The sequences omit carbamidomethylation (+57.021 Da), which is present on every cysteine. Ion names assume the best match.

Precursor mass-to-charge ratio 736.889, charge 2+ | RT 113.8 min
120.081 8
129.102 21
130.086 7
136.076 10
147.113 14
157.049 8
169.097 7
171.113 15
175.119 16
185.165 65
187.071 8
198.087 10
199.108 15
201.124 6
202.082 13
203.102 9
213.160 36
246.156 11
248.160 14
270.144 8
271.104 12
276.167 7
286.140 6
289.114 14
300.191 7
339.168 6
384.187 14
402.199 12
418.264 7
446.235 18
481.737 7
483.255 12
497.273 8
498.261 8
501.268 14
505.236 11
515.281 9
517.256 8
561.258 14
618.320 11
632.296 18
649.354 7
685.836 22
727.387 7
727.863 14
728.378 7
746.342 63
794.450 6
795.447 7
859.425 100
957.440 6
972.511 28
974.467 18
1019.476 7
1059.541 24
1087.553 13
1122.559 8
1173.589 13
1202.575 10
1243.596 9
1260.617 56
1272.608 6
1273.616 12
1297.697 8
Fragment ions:
mz,ion
175.119,y1 +R
246.156,y2 +A
446.235,y4 +AE
561.258,y5 +D
632.296,y6 +A
746.342,y7 +N
859.425,y8 +I
972.511,y9 +I
1059.541,y10 +S
1173.589,y11 +N
1260.617,y12 +S
213.160,b2 +IV
300.191,b3 +S
501.268,b5 +NS
1243.596,y12-NH3
483.255,b5-H2O
185.165,a2
728.378,precursor-NH3^2
187.071,internal AD
201.124,internal SI
202.082,internal SN
271.104,internal SNS-H2O
289.114,internal SNS
402.199,internal SNSI
What it could be:
- IVSNSIINADAEAR (very high, 99%)
Mods: none
Share of listed intensity explained: 59%
Bonds covered: 11 of 13
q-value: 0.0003
Termini: one end was not made by the enzyme

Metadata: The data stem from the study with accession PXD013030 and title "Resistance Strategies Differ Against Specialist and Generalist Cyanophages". Sample conditions: organism: Synechococcus; treatment: cyanophage infection. Digestion was done with trypsin. Instrument used: Q Exactive. Fragmentation used: HCD.